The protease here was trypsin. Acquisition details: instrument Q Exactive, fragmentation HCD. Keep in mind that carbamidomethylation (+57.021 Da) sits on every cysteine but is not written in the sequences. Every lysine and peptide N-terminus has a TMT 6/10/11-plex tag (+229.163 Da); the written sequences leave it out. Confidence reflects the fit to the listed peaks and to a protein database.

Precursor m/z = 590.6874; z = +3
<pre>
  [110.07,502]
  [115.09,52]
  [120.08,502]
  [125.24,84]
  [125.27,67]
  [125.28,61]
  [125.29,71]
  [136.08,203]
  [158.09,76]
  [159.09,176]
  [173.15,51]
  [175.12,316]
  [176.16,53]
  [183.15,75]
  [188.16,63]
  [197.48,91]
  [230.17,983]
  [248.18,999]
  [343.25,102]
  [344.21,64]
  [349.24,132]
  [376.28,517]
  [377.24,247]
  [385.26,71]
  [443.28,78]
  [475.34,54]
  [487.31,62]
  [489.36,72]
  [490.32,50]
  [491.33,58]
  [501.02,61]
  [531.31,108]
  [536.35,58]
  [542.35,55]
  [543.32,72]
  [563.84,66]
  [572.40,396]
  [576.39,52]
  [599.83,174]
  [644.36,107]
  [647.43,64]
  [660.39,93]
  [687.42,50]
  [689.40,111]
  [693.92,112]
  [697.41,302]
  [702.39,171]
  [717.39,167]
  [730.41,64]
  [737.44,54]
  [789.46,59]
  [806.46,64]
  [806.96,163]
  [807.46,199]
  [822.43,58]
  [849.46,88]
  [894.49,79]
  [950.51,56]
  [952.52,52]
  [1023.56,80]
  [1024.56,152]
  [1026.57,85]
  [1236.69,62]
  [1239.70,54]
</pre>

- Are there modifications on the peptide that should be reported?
  No, nothing to report.

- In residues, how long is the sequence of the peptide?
  11 amino acid residues.

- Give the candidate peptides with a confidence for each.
  * FPGWPIRDPVK | very high

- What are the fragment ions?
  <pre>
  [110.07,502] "?"
  [115.09,52] "?"
  [120.08,502] "Imm-F"
  [125.24,84] "?"
  [125.27,67] "?"
  [125.28,61] "?"
  [125.29,71] "?"
  [136.08,203] "?"
  [158.09,76] "?"
  [159.09,176] "Imm-W"
  [173.15,51] "?"
  [175.12,316] "?"
  [176.16,53] "?"
  [183.15,75] "?"
  [188.16,63] "?"
  [197.48,91] "?"
  [230.17,983] "intact tag"
  [248.18,999] "?"
  [343.25,102] "?"
  [344.21,64] "y(4)++"
  [349.24,132] "a(1)"
  [376.28,517] "y(1)"
  [377.24,247] "b(1)"
  [385.26,71] "?"
  [443.28,78] "?"
  [475.34,54] "y(2)"
  [487.31,62] "?"
  [489.36,72] "?"
  [490.32,50] "?"
  [491.33,58] "?"
  [501.02,61] "?"
  [531.31,108] "b(3)"
  [536.35,58] "?"
  [542.35,55] "?"
  [543.32,72] "?"
  [563.84,66] "?"
  [572.40,396] "y(3)"
  [576.39,52] "?"
  [599.83,174] "b(8)++"
  [644.36,107] "?"
  [647.43,64] "?"
  [660.39,93] "?"
  [687.42,50] "y(4)"
  [689.40,111] "a(4)"
  [693.92,112] "?"
  [697.41,302] "y(10)++"
  [702.39,171] "?"
  [717.39,167] "b(4)"
  [730.41,64] "?"
  [737.44,54] "?"
  [789.46,59] "?"
  [806.46,64] "?"
  [806.96,163] "?"
  [807.46,199] "?"
  [822.43,58] "?"
  [849.46,88] "?"
  [894.49,79] "?"
  [950.51,56] "?"
  [952.52,52] "?"
  [1023.56,80] "?"
  [1024.56,152] "?"
  [1026.57,85] "?"
  [1236.69,62] "?"
  [1239.70,54] "?"
</pre>

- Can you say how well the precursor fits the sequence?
  The theoretical m/z is 590.6871, which gives an error of +0.5 ppm.

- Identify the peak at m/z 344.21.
  The ion observed at m/z 344.21 is y(4)++. It represents the last 4 residues (DPVK), charge 2+.